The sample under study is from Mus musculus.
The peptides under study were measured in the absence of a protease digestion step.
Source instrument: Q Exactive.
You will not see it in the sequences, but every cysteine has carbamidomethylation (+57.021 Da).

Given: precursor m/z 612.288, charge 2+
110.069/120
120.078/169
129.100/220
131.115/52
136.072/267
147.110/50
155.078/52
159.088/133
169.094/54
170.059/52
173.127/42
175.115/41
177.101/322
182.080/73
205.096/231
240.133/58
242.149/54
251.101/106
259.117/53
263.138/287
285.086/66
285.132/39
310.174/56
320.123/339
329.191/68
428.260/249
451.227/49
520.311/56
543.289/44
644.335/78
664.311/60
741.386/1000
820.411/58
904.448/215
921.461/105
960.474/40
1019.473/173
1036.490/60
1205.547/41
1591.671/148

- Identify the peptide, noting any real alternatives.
    GFDYPTDVGPR | high, 99%

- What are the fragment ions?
  741.386 is y7+, 320.123 is b3+, 177.101 is a2+, 428.260 is y4+, 205.096 is b2+, 904.448 is y8+, 1019.473 is y9+, 120.078 is imm. F, 644.335 is y6+, 329.191 is y3+, 543.289 is y5+